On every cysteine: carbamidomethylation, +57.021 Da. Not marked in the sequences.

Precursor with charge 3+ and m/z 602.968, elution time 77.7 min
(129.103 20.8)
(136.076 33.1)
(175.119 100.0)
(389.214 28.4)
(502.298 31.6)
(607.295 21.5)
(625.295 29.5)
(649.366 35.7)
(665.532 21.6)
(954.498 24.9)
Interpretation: LAHSTDPMTGFFLVDR
ID confidence: 90%
PTMs: none; Monoisotopic mass: 1805.8771 Da
Peak labels:
(129.103 20.8) unassigned
(136.076 33.1) unassigned
(175.119 100.0) y1
(389.214 28.4) y3
(502.298 31.6) y4
(607.295 21.5) unassigned
(625.295 29.5) b6
(649.366 35.7) y5
(665.532 21.6) unassigned
(954.498 24.9) y8

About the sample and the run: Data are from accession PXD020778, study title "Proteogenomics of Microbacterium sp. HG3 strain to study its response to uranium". Source species: Microbacterium sp. Conditions of this sample: strain: HG3. Cleaved with trypsin. The instrument was Q Exactive HF.